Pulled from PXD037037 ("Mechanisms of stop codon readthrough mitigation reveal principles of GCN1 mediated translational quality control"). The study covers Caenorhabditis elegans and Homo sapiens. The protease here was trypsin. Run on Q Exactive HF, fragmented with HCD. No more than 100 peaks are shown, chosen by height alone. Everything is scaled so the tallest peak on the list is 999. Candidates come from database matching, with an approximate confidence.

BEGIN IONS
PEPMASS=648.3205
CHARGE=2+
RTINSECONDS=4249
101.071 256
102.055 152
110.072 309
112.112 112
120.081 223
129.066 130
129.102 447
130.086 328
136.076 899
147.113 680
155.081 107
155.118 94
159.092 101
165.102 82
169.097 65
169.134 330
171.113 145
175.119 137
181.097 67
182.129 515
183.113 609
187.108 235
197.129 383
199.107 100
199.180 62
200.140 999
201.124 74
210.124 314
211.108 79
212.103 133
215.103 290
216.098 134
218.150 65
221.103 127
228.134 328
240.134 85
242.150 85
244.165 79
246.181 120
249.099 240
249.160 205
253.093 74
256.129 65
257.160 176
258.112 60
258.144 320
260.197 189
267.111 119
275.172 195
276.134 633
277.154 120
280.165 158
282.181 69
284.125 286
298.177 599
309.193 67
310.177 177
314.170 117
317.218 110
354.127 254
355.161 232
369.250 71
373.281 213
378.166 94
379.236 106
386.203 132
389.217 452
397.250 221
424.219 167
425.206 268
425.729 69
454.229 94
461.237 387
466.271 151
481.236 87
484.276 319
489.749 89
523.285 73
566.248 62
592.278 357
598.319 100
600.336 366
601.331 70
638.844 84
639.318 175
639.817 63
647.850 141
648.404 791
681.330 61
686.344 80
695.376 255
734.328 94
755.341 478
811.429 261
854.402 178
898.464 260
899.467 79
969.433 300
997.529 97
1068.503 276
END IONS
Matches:
#1 QVVDVYMGEQK (high, 99%)
PTMs: none | Molecular formula: C56H90N14O19S | Monoisotopic mass: 1294.6227 Da | Precursor error: +2.9 ppm | Explained intensity: 40% | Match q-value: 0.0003 | Protein: Disease resistance R13L4/SHOC-2-like LRR domain-containing protein (CELE_F56A8.3, Q95ZS5) | Protein positions: 142-152 | Organism: Caenorhabditis elegans | Measured neutral mass: 1294.626 Da | Residues the ladder does not order: Q1-V2, G8-E9
Fragment assignments: 200.140 [a2]; 136.076 [immonium Y]; 147.113 [y1]; 755.341 [y6]; 129.102 [y1-H2O]; 461.237 [y4]; 592.278 [y5]; 228.134 [b2]; 130.086 [y1-NH3]; 258.144 [y2-NH3]; 210.124 [b2-H2O]; 969.433 [y8]; 1068.503 [y9]; 425.206 [b4-NH3]; 101.071 [a1]; 275.172 [y2]; 854.402 [y7]; 310.177 [b3-NH3]; 257.160 [y2-H2O]; 639.318 [precursor-H2O²⁺]; 424.219 [b4-H2O]; 102.055 [immonium E]; 386.203 [y3-H2O]; 314.170 [internal-VVD]; 378.166 [internal-DVY]; 686.344 [b6-H2O]; 211.108 [b2-NH3]; 523.285 [b5-H2O]; 309.193 [b3-H2O]; 639.817 [precursor-H2O²⁺ 13C]